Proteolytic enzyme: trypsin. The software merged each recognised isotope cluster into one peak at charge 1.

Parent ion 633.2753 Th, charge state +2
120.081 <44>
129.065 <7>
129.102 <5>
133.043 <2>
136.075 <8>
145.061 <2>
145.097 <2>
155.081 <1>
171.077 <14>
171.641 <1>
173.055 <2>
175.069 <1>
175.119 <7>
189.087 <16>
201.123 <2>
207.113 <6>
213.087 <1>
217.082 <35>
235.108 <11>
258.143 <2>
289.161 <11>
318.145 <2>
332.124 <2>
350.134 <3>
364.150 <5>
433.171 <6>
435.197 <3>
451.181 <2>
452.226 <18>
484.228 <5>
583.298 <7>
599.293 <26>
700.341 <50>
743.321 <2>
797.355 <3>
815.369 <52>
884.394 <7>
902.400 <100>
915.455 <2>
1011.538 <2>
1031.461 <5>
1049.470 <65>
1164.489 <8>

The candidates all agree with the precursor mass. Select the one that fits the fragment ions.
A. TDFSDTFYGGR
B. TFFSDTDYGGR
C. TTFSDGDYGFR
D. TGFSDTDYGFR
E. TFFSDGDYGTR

A. Count the b and y ions that match: 12 for A, 4 for B, 2 for C, 2 for D and 2 for E.

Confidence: very high
Interpreted peaks:
120.081,immonium F
136.075,immonium Y
175.119,y1
189.087,a2
207.113,internal FS-28
217.082,b2
235.108,internal FS
289.161,y3
332.124,internal DFS-18
350.134,internal DFS
364.150,b3
433.171,b4-18
435.197,y4-17
451.181,b4
452.226,y4
599.293,y5
700.341,y6
797.355,y7-18
815.369,y7
884.394,y8-18
902.400,y8
1031.461,y9-18
1049.470,y9
1164.489,y10